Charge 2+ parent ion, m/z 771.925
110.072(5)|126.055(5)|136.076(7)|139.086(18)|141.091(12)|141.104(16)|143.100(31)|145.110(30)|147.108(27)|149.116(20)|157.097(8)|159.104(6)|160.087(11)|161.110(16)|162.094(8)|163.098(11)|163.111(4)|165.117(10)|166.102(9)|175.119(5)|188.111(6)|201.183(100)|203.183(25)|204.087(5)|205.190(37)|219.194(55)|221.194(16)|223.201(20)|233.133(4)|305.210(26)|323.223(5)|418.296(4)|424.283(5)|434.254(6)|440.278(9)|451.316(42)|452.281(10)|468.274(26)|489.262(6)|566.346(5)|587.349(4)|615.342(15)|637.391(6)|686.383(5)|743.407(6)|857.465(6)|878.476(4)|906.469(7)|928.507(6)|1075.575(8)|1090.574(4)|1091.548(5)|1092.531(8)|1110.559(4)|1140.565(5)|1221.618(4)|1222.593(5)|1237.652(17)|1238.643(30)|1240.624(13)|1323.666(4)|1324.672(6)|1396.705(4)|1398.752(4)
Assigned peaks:
136.076,Imm-Y
440.278,a1
451.316,y1
468.274,b1
566.346,y2
587.349,a2
615.342,b2
637.391,y3
686.383,b3
743.407,b4
857.465,y5
878.476,a5
906.469,b5
928.507,y6
1075.575,y7
1092.531,b7
Best candidate: (+304.21)-YFAGYADK(+304.21) [99%]
Modified residues: an iTRAQ 8-plex tag on the N-terminus and an iTRAQ 8-plex tag on K8 | Molecular formula: C59[13C]14H107N15[15N]2O19 | Calculated mass: 1541.8340 Da | Intensity explained: 20%

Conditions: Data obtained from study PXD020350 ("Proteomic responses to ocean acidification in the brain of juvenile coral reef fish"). organism=Acanthochromis polyacanthus. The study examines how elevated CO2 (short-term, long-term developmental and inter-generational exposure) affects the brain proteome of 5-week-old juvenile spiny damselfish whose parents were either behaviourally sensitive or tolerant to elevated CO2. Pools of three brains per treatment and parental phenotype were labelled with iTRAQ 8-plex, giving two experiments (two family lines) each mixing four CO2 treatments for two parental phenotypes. Sample conditions: material: whole brain; time: juvenile, 5 weeks old; extract: protein, tryptic peptides, SCX fractionated; mixed channels: control and elevated CO2 (short-term, long-term, inter-generational) for sensitive and tolerant parental phenotypes. The peptides result from digestion with trypsin. For these measurements the instrument was Q Exactive HF.